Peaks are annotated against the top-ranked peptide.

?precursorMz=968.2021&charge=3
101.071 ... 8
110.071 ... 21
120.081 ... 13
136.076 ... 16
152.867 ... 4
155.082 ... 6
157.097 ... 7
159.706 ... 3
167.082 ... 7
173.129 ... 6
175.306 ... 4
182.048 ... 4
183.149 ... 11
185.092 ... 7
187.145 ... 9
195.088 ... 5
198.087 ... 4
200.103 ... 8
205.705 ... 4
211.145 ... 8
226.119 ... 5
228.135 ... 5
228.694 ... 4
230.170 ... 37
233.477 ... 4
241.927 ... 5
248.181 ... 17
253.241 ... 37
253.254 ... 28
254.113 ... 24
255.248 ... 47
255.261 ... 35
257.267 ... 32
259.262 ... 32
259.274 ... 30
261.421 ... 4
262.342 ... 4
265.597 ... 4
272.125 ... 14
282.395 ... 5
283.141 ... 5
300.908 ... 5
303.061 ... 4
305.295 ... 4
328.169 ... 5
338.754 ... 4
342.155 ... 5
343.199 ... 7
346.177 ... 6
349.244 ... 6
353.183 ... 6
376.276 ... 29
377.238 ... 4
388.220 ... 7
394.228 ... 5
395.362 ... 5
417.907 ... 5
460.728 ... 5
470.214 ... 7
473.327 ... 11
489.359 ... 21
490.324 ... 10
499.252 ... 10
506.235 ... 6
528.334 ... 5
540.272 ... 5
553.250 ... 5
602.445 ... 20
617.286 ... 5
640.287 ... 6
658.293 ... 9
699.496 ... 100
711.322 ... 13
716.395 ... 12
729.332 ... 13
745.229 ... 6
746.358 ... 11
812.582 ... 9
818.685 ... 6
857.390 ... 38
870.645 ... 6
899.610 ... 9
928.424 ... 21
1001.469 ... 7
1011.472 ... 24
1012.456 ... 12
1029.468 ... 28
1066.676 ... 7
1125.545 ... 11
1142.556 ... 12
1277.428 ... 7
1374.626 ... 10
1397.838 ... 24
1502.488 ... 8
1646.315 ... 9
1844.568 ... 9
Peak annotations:
m/z 101.071: imm(Q)
m/z 110.071: imm(H)
m/z 120.081: imm(F)
m/z 136.076: imm(Y)
m/z 157.097: internal-PS-28
m/z 167.082: internal-PS-18
m/z 183.149: internal-IP-28
m/z 185.092: internal-PS
m/z 195.088: b2
m/z 200.103: internal-AQ
m/z 211.145: internal-IP
m/z 228.135: internal-VQ
m/z 230.170: intact tag
m/z 254.113: internal-PSS-18
m/z 272.125: internal-PSS
m/z 342.155: b3
m/z 376.276: y1
m/z 470.214: b4
m/z 489.359: y2
m/z 499.252: internal-PSSVQ
m/z 506.235: b10-18^2
m/z 553.250: b5-18
m/z 602.445: y3
m/z 640.287: b6-18
m/z 658.293: b6
m/z 699.496: y4
m/z 711.322: b7-18
m/z 729.332: b7
m/z 812.582: y5
m/z 857.390: b8
m/z 899.610: y6
m/z 928.424: b9
m/z 1011.472: b10-18
m/z 1012.456: b10-17
m/z 1029.468: b10
m/z 1142.556: b11
Hits:
1. HGFQTSAQATIYSIPSSVQSLPLLK[TMT6plex] - 0.99
Molecular formula: C129[13C]4H213N32[15N]O39
Error: +1.4 ppm
Share of listed intensity explained: 50%
Bonds covered: 15 of 24
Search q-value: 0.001
Organism: Mytilus galloprovincialis
Residues the ladder does not order: H1-G2, T5-S6, Y12-Q19

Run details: The sample material stems from Mytilus galloprovincialis. The sample: material: oocytes; multiplexed conditions: seawater control, DMSO 1.5 M, ethylene glycol 1.5 M, each cryoprotectant with flash freezing or monitored slow freezing; fraction: 7. Digestion of the proteins employed trypsin. Analysis was carried out on LTQ Orbitrap Elite.